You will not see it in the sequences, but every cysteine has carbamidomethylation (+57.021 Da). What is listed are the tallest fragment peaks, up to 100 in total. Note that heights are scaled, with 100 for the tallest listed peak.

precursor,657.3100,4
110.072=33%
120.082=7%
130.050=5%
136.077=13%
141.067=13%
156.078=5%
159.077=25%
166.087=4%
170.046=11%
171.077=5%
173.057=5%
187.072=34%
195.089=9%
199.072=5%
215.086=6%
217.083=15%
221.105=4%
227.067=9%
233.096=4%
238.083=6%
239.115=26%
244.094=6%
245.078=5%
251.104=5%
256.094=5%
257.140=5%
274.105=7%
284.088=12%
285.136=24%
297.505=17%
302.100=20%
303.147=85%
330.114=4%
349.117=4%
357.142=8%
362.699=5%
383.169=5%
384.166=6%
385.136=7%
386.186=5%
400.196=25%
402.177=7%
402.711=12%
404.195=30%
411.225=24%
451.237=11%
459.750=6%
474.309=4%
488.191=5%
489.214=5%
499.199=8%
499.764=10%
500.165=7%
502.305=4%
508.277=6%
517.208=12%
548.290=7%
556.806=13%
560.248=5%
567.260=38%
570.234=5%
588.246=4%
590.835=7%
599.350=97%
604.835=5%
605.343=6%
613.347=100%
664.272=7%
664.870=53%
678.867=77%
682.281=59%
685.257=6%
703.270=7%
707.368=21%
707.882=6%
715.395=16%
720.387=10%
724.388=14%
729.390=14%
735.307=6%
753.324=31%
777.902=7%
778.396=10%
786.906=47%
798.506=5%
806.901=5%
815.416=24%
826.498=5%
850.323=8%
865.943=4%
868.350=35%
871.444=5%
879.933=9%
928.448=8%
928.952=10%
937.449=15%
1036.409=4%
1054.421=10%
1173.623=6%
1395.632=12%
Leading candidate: NERPARPPPPIMTDGEDADYTHF, 0.99
Modifications: none
Formula: C114H168N32O38S
Theoretical neutral mass: 2625.1918 Da
Error: +7.3 ppm
Intensity explained: 74%
Bond coverage: 19 of 22
From protein: Coiled-coil domain-containing protein 50 (CCDC50, Q8IVM0)
Observed mass: 2625.211 Da
Residues the ladder does not order: N1-E2, P4-R6
Explained peaks:
  110.072 H immonium
  120.082 F immonium
  136.077 Y immonium
  159.077 GE-CO internal
  166.087 y1
  173.057 DG internal
  187.072 GE internal
  199.072 TD-H2O internal
  215.086 MT-H2O internal
  217.083 TD internal
  221.105 TH-H2O internal
  227.067 b2-NH3
  233.096 MT internal
  239.115 TH internal
  244.094 b2
  245.078 ED internal
  256.094 TDG-H2O internal
  274.105 TDG internal
  284.088 DGE-H2O internal
  285.136 y2-H2O
  302.100 DGE internal
  303.147 y2
  362.699 b6²⁺
  383.169 b3-NH3
  384.166 YTH-H2O internal
  386.186 y3-H2O
  400.196 b3
  402.177 YTH internal
  402.711 b7-NH3²⁺
  404.195 y3
  411.225 b7²⁺
  451.237 b8-NH3²⁺
  459.750 b8²⁺
  499.199 y8²⁺
  499.764 b9-NH3²⁺
  502.305 PPPPI internal
  508.277 b9²⁺
  517.208 DYTH internal
  548.290 b10-NH3²⁺
  556.806 b10²⁺
  567.260 y4
  604.835 b11-NH3²⁺
  613.347 b11²⁺
  664.272 y5-H2O
  678.867 b12²⁺
  682.281 y5
  707.368 b6-NH3
  720.387 b13-H2O²⁺
  724.388 b6
  729.390 b13²⁺
  735.307 y6-H2O
  753.324 y6
  777.902 b14-H2O²⁺
  778.396 b14-NH3²⁺
  786.906 b14²⁺
  806.901 b15-NH3²⁺
  815.416 b15²⁺
  868.350 y7
  879.933 b16²⁺
  928.448 b17-H2O²⁺
  928.952 b17-H2O²⁺ 13C
  937.449 b17²⁺
  1036.409 y9-H2O
  1054.421 y9

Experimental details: organism=Homo sapiens. MS2 fragmentation method: HCD.